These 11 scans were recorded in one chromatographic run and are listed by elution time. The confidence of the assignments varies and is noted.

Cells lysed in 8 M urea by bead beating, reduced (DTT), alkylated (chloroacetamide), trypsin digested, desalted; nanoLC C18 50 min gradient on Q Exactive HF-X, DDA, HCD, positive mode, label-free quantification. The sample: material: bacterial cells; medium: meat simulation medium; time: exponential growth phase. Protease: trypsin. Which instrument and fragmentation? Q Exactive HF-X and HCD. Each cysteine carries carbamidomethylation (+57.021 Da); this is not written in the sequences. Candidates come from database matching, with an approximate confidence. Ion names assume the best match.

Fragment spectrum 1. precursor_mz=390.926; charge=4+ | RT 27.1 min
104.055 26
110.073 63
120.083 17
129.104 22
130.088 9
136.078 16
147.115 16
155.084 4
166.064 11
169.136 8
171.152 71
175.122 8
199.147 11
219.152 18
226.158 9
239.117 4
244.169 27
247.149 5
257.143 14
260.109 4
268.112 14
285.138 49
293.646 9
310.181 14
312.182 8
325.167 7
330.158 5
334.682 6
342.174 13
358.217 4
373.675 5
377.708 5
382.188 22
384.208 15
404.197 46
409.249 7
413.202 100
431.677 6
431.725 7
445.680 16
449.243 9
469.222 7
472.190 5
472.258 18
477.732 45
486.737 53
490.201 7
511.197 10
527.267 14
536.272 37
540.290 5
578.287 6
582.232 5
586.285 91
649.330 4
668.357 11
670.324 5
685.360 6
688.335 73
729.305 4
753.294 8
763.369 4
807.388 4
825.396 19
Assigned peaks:
m/z 104.055: M immonium
m/z 110.073: H immonium
m/z 129.104: y1-H2O
m/z 130.088: y1-NH3
m/z 136.078: Y immonium
m/z 147.115: y1
m/z 310.181: y2
m/z 409.249: y3
m/z 445.680: b7 2+
m/z 472.190: b11 3+
m/z 511.197: b8 2+
m/z 540.290: y4
m/z 753.294: b6
Best match: PM[Oxidation]NCPHHMMVYK (prob. 0.65) or PMNCPHHM[Oxidation]MVYK (prob. 0.05)
Positional isomers that this scan does not fully resolve.

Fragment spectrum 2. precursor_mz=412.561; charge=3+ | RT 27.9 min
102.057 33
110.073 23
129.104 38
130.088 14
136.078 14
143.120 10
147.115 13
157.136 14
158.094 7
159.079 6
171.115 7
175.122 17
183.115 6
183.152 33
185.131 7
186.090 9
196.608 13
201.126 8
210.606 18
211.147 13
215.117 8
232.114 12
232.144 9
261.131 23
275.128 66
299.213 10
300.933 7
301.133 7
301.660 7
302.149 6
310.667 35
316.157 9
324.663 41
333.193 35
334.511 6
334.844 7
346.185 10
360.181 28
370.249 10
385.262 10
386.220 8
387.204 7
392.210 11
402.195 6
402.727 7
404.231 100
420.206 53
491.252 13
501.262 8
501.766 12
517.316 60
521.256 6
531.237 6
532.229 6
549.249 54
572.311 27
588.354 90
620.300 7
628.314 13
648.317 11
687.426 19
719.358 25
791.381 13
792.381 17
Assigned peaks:
m/z 102.057: E immonium
m/z 110.073: H immonium
m/z 143.120: int VA-CO
m/z 157.136: int AI-CO
m/z 158.094: y1-NH3
m/z 159.079: int TG
m/z 171.115: int VA
m/z 175.122: y1
m/z 185.131: int AI
m/z 210.606: b4 2+
m/z 215.117: y2-NH3
m/z 232.144: y2
m/z 275.128: b5 2+
m/z 324.663: b6 2+
m/z 333.193: y3
m/z 360.181: b7 2+
m/z 386.220: y4-H2O
m/z 387.204: y4-NH3
m/z 392.210: a4
m/z 402.195: b4-H2O
m/z 404.231: y4
m/z 420.206: b4
m/z 517.316: y5
m/z 521.256: a5
m/z 531.237: b5-H2O
m/z 549.249: b5
m/z 588.354: y6
m/z 648.317: b6
m/z 687.426: y7
m/z 719.358: b7
Best match: KN[Ammonia-loss]GHEVAIATGR (prob. 0.70)

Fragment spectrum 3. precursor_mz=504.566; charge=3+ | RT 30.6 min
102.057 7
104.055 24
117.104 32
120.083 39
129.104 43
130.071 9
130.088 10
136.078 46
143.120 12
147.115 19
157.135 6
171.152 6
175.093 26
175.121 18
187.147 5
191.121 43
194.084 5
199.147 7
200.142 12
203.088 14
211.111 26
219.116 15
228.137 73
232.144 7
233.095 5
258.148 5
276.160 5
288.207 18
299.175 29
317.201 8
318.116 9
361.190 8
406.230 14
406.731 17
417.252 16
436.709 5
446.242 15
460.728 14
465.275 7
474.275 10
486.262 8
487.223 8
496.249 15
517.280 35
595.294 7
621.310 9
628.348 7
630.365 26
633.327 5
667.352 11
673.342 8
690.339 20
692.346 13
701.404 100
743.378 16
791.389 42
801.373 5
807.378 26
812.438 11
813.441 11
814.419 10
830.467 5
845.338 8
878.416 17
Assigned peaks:
m/z 102.057: E immonium
m/z 120.083: b3-H2O 2+
m/z 136.078: Y immonium
m/z 175.121: y1
m/z 200.142: b2
m/z 288.207: y2
m/z 417.252: y3
m/z 487.223: b5
m/z 667.352: y5
m/z 845.338: b8
m/z 878.416: y7-H2O
Best match: AKGN[Deamidated]DEDNYSELR (prob. 0.70)

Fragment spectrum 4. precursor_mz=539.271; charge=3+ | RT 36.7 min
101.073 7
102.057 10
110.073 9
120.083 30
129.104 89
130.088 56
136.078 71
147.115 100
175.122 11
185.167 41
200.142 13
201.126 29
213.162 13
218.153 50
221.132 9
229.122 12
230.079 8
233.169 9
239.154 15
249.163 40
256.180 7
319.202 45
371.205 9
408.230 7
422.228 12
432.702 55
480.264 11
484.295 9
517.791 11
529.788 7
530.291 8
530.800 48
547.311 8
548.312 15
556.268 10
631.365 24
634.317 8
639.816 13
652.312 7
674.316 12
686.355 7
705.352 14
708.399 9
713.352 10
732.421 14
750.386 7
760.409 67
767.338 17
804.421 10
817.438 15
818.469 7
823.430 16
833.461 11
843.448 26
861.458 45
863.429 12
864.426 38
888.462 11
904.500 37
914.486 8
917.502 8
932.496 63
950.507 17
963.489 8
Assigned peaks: no ion series assigned
Best match: not identified

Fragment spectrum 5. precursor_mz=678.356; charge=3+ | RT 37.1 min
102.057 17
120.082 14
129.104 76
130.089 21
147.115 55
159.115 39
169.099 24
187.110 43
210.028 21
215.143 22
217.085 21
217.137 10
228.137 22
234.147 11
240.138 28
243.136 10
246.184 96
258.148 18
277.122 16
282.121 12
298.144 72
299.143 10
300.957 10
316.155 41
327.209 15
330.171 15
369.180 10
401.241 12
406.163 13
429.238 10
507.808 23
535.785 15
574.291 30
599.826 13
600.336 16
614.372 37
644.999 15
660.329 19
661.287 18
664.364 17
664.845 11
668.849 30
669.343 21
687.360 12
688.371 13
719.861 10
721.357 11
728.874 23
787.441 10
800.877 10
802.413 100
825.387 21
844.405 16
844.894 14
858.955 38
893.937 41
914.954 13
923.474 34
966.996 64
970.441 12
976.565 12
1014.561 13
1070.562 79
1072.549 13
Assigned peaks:
m/z 102.057: E immonium
m/z 120.082: F immonium
m/z 129.104: y1-H2O
m/z 130.089: y1-NH3
m/z 147.115: y1
m/z 159.115: a2
m/z 169.099: b2-H2O
m/z 187.110: b2
m/z 215.143: int EI-CO
m/z 217.085: int SE
m/z 240.138: int EK-H2O
m/z 243.136: int EI
m/z 246.184: y2
m/z 258.148: int EK
m/z 277.122: int FE
m/z 298.144: b3-H2O
m/z 316.155: b3
m/z 330.171: int SEI
m/z 406.163: int FEE
m/z 429.238: b4
m/z 535.785: y9 2+
m/z 614.372: y5
m/z 644.999: y16 3+
m/z 728.874: y12 2+
m/z 802.413: y13 2+
m/z 858.955: y14 2+
m/z 893.937: b15 2+
m/z 923.474: y15 2+
m/z 966.996: y16 2+
m/z 1070.562: y9
Best match: VSEIFEEKPETERPDVK with an M+1 precursor (prob. 0.99)
PTMs: none; Calculated mass: 2031.0161 Da; Share of listed intensity explained: 68%

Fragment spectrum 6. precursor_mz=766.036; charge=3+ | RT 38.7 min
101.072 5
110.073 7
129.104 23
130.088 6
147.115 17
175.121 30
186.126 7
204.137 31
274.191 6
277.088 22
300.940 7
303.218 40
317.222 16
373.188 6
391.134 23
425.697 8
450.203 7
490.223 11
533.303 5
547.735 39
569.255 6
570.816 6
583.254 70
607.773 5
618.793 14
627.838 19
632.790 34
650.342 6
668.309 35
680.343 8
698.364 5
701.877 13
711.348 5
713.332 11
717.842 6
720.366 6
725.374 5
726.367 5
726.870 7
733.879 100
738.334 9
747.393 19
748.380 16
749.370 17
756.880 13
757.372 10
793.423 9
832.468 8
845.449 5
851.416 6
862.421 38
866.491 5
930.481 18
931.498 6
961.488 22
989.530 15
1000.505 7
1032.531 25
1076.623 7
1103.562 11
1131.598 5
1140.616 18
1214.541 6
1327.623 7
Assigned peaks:
m/z 110.073: H immonium
m/z 175.121: y1
m/z 274.191: y2
m/z 373.188: b3
m/z 425.697: b7 2+
m/z 490.223: b8 2+
m/z 547.735: b9 2+
m/z 583.254: b10 2+
m/z 632.790: b11 2+
m/z 668.309: b12 2+
m/z 713.332: b6
m/z 717.842: b13 2+
m/z 747.393: y7
m/z 862.421: y8
m/z 961.488: y9
m/z 1032.531: y10
m/z 1131.598: y11
Best match: RTDNPEHEDAVAVN[Deamidated]GGVMEVR (prob. 0.90)
PTMs: deamidation on N14; Calculated mass: 2295.0550 Da; Share of listed intensity explained: 38%

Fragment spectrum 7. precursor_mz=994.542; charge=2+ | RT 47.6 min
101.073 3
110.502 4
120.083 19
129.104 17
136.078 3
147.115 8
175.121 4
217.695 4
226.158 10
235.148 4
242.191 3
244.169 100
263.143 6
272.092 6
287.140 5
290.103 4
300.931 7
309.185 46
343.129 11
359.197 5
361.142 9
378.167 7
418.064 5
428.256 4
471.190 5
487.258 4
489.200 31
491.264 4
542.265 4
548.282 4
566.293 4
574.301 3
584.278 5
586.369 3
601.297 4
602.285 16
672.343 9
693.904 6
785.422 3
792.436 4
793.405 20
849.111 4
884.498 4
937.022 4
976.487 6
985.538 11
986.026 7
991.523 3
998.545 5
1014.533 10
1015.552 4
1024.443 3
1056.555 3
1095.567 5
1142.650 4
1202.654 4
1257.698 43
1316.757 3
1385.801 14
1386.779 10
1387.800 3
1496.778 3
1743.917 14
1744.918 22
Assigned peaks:
m/z 101.073: Q immonium
m/z 129.104: y1-H2O
m/z 136.078: Y immonium
m/z 147.115: y1
m/z 226.158: y2-H2O
m/z 242.191: int IK
m/z 244.169: y2
m/z 272.092: b3-H2O
m/z 287.140: int SAQ
m/z 290.103: b3
m/z 343.129: b4-H2O
m/z 359.197: y3
m/z 361.142: b4
m/z 471.190: b5-H2O
m/z 487.258: y4
m/z 489.200: b5
m/z 584.278: b6-H2O
m/z 586.369: int PYLVI
m/z 601.297: y5
m/z 602.285: b6
m/z 672.343: y6
m/z 693.904: b13 2+
m/z 785.422: y7
m/z 884.498: y8
m/z 985.538: precursor-NH3 2+
m/z 1142.650: y10-H2O
m/z 1202.654: b11
m/z 1257.698: y11
m/z 1385.801: y12
m/z 1386.779: b13
m/z 1743.917: b16
m/z 1744.918: b16 M+1
Best match: DSSAQIKPYLVIANQDPK with an M+1 precursor (prob. 0.99)
PTMs: none; Calculated mass: 1986.0422 Da; Share of listed intensity explained: 64%

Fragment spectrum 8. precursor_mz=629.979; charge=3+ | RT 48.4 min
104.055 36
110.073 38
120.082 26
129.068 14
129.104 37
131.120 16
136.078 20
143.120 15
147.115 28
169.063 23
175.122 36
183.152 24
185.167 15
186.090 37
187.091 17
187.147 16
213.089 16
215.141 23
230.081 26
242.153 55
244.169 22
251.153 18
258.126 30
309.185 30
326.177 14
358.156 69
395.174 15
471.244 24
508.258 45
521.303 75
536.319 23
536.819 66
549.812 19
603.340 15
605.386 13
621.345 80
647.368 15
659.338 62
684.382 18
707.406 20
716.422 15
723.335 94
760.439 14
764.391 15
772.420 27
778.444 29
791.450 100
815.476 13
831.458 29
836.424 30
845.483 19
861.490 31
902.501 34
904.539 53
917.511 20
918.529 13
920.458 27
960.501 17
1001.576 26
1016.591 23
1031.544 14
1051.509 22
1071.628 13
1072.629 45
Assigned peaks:
m/z 104.055: M immonium
m/z 110.073: H immonium
m/z 129.068: b2
m/z 175.122: y1
m/z 326.177: int IPD
m/z 395.174: b4
m/z 508.258: b5
m/z 603.340: b6-H2O
m/z 621.345: b6
m/z 659.338: y6-CH4SO
m/z 723.335: y6
m/z 772.420: y7-CH4SO
m/z 836.424: y7
m/z 920.458: b9
m/z 1051.509: b10
Best match: AGHEIIPDSMIGCM[Oxidation]LAR with an M+1 precursor (prob. 0.99)
PTMs: oxidation on M14; Calculated mass: 1885.8849 Da; Share of listed intensity explained: 29%

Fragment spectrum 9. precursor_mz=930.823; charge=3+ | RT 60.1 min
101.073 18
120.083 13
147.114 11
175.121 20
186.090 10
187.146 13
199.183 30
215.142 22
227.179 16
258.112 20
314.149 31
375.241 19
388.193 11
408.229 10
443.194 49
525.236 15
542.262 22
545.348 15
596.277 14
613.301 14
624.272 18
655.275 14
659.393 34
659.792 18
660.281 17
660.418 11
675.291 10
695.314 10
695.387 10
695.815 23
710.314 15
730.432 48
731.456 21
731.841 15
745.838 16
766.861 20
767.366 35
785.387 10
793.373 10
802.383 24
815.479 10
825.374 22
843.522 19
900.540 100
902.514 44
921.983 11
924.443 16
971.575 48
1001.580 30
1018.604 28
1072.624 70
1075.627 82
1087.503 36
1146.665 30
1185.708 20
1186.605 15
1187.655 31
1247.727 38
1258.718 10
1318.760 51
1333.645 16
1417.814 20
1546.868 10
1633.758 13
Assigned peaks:
m/z 120.083: F immonium
m/z 175.121: y1
m/z 186.090: int GAG
m/z 187.146: a2
m/z 215.142: b2
m/z 375.241: y3
m/z 545.348: y5
m/z 659.393: y6
m/z 730.432: y7
m/z 766.861: b15 2+
m/z 767.366: b15 2+ M+1
m/z 793.373: b16-H2O 2+
m/z 802.383: b16 2+
m/z 843.522: y8
m/z 900.540: y9
m/z 971.575: y10
m/z 1072.624: y11
m/z 1185.708: y12
Best match: ITPAYNHGAGCTFAAAITAGLANGLTVR with an M+2 precursor (prob. 0.85)
PTMs: only the fixed ones; Calculated mass: 2787.4126 Da; Share of listed intensity explained: 35%

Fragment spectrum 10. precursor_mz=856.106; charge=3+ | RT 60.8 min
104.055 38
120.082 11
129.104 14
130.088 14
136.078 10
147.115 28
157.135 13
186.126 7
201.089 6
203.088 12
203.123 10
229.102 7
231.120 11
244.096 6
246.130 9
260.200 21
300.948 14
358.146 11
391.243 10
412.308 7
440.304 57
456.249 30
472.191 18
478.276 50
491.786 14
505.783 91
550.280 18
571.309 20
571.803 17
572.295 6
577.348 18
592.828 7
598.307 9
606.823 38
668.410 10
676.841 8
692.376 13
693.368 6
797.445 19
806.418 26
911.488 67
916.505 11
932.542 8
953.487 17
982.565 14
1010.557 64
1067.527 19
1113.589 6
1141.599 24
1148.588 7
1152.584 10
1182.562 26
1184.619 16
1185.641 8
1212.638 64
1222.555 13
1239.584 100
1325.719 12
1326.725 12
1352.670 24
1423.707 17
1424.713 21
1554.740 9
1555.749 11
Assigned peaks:
m/z 104.055: M immonium
m/z 120.082: F immonium
m/z 129.104: y1-H2O
m/z 130.088: y1-NH3
m/z 147.115: y1
m/z 203.088: int MA
m/z 203.123: int VM-CO
m/z 229.102: int PM
m/z 231.120: int VM
m/z 244.096: int EN
m/z 260.200: y2
m/z 358.146: int PME
m/z 391.243: y3
m/z 412.308: a4
m/z 440.304: b4
m/z 456.249: b8 2+
m/z 472.191: int PMEN
m/z 478.276: y4
m/z 505.783: b9 2+
m/z 571.309: b10 2+
m/z 577.348: y5
m/z 598.307: b11-NH3 2+
m/z 606.823: b11 2+
m/z 676.841: y12 2+
m/z 692.376: y6
m/z 797.445: b7
m/z 806.418: y7
m/z 911.488: b8
m/z 953.487: y8
m/z 982.565: a9
m/z 1010.557: b9
m/z 1067.527: y9
m/z 1141.599: b10
m/z 1182.562: y10
m/z 1212.638: b11
m/z 1222.555: y11-NH3
m/z 1239.584: y11
m/z 1325.719: b12
m/z 1326.725: b12 M+1
m/z 1352.670: y12
m/z 1423.707: y13
m/z 1424.713: y13 M+1
m/z 1554.740: y14
m/z 1555.749: y14 M+1
Best match: RLGIPMENVMAIGDNFNDVSMLK with an M+2 precursor (prob. 0.99)
PTMs: none; Calculated mass: 2563.2597 Da; Share of listed intensity explained: 85%

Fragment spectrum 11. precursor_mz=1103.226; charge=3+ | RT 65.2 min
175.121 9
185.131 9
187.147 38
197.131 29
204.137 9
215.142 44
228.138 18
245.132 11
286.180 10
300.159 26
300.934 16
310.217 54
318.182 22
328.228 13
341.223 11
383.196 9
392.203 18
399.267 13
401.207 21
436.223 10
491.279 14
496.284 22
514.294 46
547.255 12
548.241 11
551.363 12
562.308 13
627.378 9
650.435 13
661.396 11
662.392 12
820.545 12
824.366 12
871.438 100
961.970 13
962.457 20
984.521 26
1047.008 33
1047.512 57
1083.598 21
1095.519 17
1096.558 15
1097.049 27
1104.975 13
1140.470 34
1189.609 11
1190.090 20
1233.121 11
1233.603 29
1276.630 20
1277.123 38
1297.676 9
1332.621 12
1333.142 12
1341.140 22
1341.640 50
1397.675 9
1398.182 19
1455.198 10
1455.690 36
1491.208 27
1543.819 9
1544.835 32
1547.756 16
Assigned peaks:
m/z 187.147: a2
m/z 197.131: b2-H2O
m/z 204.137: y2
m/z 215.142: b2
m/z 286.180: int TLA
m/z 300.159: int LAD
m/z 310.217: b3-H2O
m/z 318.182: y3
m/z 328.228: b3
m/z 399.267: b4
m/z 401.207: int TLAD
m/z 496.284: b5-H2O
m/z 514.294: b5
m/z 547.255: y6
m/z 627.378: b6
m/z 824.366: y8
m/z 1047.008: y21 2+
m/z 1047.512: y21 2+ M+1
m/z 1096.558: y22 2+
m/z 1140.470: y12
m/z 1276.630: y25 2+
m/z 1277.123: y25 2+ M+1
m/z 1332.621: y26-NH3 2+
m/z 1341.140: y26 2+
m/z 1341.640: y26 2+ M+1
m/z 1397.675: y27 2+
m/z 1398.182: y27 2+ M+1
m/z 1455.198: y28 2+
Best match: ITLADIESSWVGLRPLISTN[Deamidated]GGSDYNGGDNGK (prob. 0.80)